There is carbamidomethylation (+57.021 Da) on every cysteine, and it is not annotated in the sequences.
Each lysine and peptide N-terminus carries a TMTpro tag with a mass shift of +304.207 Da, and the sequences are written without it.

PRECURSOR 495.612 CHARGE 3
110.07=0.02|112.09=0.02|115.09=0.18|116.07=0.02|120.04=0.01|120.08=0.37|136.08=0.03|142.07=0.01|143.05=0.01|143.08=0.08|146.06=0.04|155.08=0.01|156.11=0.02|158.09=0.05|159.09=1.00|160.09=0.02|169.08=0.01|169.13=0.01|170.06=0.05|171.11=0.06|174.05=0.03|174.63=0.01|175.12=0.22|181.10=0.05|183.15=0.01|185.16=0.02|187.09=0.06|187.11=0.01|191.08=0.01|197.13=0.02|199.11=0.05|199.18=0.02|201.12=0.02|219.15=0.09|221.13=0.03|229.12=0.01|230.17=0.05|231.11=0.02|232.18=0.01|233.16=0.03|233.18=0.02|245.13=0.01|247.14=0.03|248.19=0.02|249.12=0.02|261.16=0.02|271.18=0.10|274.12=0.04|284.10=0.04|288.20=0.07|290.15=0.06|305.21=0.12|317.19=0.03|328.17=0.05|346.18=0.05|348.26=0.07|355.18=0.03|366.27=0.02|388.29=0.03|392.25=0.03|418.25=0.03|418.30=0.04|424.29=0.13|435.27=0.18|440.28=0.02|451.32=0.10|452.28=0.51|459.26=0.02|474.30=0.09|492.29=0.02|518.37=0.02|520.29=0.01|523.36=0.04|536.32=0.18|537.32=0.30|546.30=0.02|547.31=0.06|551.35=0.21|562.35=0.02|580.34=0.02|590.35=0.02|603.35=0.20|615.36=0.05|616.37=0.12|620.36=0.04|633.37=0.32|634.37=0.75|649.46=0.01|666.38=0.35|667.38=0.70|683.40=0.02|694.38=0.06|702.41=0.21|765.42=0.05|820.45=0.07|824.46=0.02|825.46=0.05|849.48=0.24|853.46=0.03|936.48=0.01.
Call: FVDWPTFLR (prob. 99%)
PTMs: only the fixed ones
Formula: C67[13C]7H106N14[15N]2O16
Calculated monoisotopic mass: 1483.8148 Da
Explained intensity: 49%
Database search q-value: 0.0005
Neutral mass: 1483.814 Da
Interpreted peaks:
m/z 175.12: y1
m/z 288.20: y2
m/z 435.27: y3
m/z 536.32: y4
m/z 633.37: y5
m/z 317.19: y5^2
m/z 452.28: b1
m/z 551.35: b2
m/z 666.38: b3
m/z 158.09: y1-NH3
m/z 271.18: y2-NH3
m/z 418.25: y3-NH3
m/z 615.36: y5-H2O
m/z 424.29: a1
m/z 523.36: a2
m/z 171.11: internal PT-CO
m/z 181.10: internal PT-H2O
m/z 199.11: internal PT
m/z 221.13: internal TF-CO
m/z 231.11: internal TF-H2O
m/z 233.16: internal FL-CO
m/z 249.12: internal TF
m/z 261.16: internal FL
m/z 328.17: internal PTF-H2O
m/z 346.18: internal PTF
m/z 459.26: internal PTFL
m/z 112.09: R-NH3 immonium
m/z 120.08: F immonium
m/z 159.09: W immonium
m/z 305.21: whole tag

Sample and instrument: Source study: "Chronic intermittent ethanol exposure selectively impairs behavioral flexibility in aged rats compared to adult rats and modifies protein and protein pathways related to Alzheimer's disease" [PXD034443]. The sample was prepared from Rattus norvegicus. The sample was digested using trypsin. The measurements were made on Q Exactive HF.